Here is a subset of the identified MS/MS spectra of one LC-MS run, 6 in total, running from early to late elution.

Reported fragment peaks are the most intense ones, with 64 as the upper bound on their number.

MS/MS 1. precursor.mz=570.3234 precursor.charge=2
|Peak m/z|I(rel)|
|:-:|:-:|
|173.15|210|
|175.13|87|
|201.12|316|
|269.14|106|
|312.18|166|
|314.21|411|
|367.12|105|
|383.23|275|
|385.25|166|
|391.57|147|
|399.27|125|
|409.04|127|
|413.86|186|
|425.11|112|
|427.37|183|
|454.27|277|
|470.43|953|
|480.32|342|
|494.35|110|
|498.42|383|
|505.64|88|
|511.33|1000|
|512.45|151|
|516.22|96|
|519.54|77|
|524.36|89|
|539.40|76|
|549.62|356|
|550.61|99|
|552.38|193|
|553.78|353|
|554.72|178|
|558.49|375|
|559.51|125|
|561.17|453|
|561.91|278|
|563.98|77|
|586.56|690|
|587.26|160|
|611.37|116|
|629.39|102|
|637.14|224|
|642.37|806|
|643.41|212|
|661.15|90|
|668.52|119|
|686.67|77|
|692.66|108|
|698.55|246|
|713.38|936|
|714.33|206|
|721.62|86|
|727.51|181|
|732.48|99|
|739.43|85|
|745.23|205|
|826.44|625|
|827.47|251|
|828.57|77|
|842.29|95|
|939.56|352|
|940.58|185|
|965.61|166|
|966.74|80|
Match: TVILAMGAAHR [firm]
Error: +3.6 ppm
Protein match: Thioredoxin reductase (H641_03043, U1F0H1)
Protein's organism: Cutibacterium granulosum
Peak assignments: y1+ = 175.13, y2+ = 312.18, y3+ = 383.23, y4+ = 454.27, y5+ = 511.33, y6+ = 642.37, y7+ = 713.38, y8+ = 826.44, y8++ = 413.86, y9+ = 939.56, y9++ = 470.43, b2+ = 201.12, b3+ = 314.21, b4+ = 427.37, b5+ = 498.42, b6+ = 629.39, b10+ = 965.61, b5-H2O+ = 480.32, b6-H2O+ = 611.37, b8-H2O+ = 739.43, a2+ = 173.15, a4+ = 399.27, precursor-H2O++ = 561.17, y5+ isotope = 512.45, y6+ isotope = 643.41, y7+ isotope = 714.33, y8+ isotope = 827.47, y9+ isotope = 940.58, b10+ isotope = 966.74

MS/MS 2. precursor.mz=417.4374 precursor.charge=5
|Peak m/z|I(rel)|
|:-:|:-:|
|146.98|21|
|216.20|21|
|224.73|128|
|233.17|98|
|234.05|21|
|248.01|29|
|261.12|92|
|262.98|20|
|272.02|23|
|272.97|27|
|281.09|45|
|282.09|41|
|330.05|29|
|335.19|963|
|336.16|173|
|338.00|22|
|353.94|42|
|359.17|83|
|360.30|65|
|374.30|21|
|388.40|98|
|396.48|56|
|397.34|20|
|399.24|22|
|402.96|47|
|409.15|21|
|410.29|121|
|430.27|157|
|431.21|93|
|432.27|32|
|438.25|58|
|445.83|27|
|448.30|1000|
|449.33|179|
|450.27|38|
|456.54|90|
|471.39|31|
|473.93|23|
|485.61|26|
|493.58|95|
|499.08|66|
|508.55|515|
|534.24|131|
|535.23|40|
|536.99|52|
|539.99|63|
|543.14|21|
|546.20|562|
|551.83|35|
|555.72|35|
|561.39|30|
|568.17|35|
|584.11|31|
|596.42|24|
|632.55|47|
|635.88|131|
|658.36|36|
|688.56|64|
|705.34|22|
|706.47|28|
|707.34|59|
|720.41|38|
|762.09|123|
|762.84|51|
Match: IFASDLKPHRDELIISTK [firm]
Error: +1.6 ppm
Peak assignments: y1+ = 146.98, y2+ = 248.01, y3+ = 335.19, y4+ = 448.30, y4++ = 224.73, y5+ = 561.39, y9+++ = 359.17, b2+ = 261.12, b5+ = 534.24, b7++ = 388.40, b13++ = 762.09, b13+++ = 508.55, b14+++ = 546.20, y4-H2O+ = 430.27, a2+ = 233.17, y4+ isotope = 449.33, b5+ isotope = 535.23

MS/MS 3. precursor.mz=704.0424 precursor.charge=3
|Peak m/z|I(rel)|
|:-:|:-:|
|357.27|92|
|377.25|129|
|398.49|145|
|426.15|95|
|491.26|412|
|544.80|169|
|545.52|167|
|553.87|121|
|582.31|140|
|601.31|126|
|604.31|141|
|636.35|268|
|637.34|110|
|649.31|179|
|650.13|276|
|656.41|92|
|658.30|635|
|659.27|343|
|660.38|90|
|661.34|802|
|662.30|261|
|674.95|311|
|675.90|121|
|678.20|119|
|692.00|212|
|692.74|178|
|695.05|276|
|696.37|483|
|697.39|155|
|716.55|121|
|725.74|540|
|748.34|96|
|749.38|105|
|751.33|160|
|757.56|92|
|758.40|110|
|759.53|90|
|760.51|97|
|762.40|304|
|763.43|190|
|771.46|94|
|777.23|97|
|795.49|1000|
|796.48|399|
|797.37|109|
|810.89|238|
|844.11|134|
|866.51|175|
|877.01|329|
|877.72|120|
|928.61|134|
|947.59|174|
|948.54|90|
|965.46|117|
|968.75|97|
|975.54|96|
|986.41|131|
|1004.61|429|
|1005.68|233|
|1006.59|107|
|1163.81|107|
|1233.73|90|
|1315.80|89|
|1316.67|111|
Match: ERPEAIVPTLGGQTGLNMAR [firm]
Error: +2.5 ppm
Protein match: Carbamoyl phosphate synthase large chain (carB, A0A9X5LSU7)
Protein's organism: Cutibacterium granulosum
Peak assignments: y3+ = 377.25, y4+ = 491.26, y5+ = 604.31, y6+ = 661.34, y7+ = 762.40, y9+ = 947.59, y10+ = 1004.61, y13+ = 1315.80, y13++ = 658.30, b6+ = 696.37, b7+ = 795.49, b7++ = 398.49, b10++ = 553.87, b11+ = 1163.81, b11++ = 582.31, b13++ = 674.95, b14++ = 725.74, b19++ = 968.75, b9-H2O+ = 975.54, b10-H2O++ = 544.80, b14-H2O++ = 716.55, y6+ isotope = 662.30, b6+ isotope = 697.39, y7+ isotope = 763.43, b7+ isotope = 796.48, y9+ isotope = 948.54, y10+ isotope = 1005.68

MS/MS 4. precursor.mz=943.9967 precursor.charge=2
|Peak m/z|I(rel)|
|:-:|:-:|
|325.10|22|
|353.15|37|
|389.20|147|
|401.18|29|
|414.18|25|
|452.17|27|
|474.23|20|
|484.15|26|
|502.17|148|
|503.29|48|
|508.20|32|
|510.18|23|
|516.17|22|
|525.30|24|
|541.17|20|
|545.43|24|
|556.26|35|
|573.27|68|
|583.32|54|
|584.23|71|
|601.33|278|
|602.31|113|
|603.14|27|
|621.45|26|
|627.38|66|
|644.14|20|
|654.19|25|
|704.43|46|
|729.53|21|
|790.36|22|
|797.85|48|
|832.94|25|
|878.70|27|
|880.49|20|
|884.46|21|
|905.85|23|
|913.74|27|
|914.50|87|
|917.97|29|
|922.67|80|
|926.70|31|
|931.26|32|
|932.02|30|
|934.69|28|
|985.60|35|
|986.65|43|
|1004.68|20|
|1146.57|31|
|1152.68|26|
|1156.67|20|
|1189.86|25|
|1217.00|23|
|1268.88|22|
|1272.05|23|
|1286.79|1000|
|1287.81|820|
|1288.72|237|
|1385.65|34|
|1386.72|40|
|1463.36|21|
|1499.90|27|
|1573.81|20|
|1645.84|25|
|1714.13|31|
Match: MEQLVPGFSTGLTTIHR [firm]
Error: +3.6 ppm
Protein match: NADH-quinone oxidoreductase subunit C (nuoC, U1GDX5)
Protein's organism: Cutibacterium granulosum
Peak assignments: y5+ = 627.38, y9+ = 985.60, y12+ = 1286.79, y16++ = 878.70, b3+ = 389.20, b4+ = 502.17, b5+ = 601.33, y8-H2O+ = 880.49, b5-H2O+ = 583.32, b5-NH3+ = 584.23, b8-H2O+ = 884.46, a4+ = 474.23, a5+ = 573.27, b4+ isotope = 503.29, b5+ isotope = 602.31, y12+ isotope = 1287.81

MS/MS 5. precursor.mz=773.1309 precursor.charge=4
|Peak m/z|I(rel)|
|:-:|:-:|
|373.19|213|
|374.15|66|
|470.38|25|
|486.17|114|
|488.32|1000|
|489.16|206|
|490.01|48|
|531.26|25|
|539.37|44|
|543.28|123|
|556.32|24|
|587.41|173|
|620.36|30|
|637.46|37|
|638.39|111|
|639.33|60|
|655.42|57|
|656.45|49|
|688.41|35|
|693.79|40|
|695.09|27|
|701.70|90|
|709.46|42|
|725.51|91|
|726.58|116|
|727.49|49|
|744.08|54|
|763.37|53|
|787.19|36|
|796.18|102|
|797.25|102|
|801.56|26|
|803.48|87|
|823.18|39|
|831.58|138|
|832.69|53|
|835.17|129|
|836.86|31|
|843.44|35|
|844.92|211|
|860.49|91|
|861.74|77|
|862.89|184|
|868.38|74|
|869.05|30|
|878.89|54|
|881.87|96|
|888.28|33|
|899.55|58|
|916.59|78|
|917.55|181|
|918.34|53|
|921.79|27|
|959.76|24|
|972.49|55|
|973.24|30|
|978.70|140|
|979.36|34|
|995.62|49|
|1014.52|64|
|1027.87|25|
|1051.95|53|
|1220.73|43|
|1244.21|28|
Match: HDVVDVNPHTLMTDIPGIFAGGDTVPSER [good]
Error: +0.7 ppm
Peak assignments: y4+ = 488.32, y5+ = 587.41, y6+ = 688.41, y7+ = 803.48, y8+ = 860.49, y9+ = 917.55, b24+++ = 835.17, y3-H2O+ = 373.19, y4-H2O+ = 470.38, y8-NH3+ = 843.44, y9-H2O+ = 899.55, b9-H2O+ = 995.62, b19+++ or y14++ = 701.70, y3-H2O+ isotope = 374.15, y4+ isotope = 489.16

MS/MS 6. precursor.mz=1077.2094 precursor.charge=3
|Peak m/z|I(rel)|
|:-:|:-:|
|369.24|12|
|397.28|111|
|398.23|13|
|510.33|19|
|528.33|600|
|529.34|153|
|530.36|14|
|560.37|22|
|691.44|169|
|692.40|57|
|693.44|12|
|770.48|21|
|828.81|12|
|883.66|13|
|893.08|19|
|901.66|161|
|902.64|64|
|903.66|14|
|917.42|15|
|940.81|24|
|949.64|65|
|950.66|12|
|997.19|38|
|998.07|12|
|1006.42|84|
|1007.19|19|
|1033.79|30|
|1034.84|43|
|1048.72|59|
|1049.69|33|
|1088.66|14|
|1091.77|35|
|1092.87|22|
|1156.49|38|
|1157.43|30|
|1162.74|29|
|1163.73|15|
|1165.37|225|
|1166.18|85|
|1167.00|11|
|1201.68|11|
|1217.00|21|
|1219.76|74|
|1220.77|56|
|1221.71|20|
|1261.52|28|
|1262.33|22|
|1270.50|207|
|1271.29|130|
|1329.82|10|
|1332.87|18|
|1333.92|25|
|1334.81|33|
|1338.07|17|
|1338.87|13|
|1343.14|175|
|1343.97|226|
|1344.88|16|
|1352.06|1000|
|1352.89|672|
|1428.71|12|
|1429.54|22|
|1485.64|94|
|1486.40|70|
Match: YTIADGVAQQVHDAADELLGNFPLYPGLEL [good]
Error: +2.6 ppm
Protein match: Serine hydroxymethyltransferase (glyA, U1FBK2)
Protein's organism: Cutibacterium granulosum
Peak assignments: y5+ = 528.33, y6+ = 691.44, y8+ = 901.66, y9+ = 1048.72, y10+ = 1162.74, y11+ = 1219.76, y25++ = 1333.92, b18++ = 949.64, b19++ = 1006.42, b20++ = 1034.84, b21++ = 1091.77, b22++ = 1165.37, b24++ = 1270.50, b25++ = 1352.06, b28++ = 1485.64, y19-H2O++ = 1033.79, b19-H2O++ = 997.19, b25-H2O++ or b25-NH3++ = 1343.14, y5+ isotope = 529.34, y6+ isotope = 692.40, y8+ isotope = 902.64, y9+ isotope = 1049.69, y10+ isotope = 1163.73, y11+ isotope = 1220.77

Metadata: The sample was obtained from Cutibacterium granulosum DSM 20700. The proteins underwent trypsin digestion. The spectra come from Orbitrap Fusion Lumos, and fragmentation was by CID. Fragment masses are of low resolution, good to about 0.5 m/z.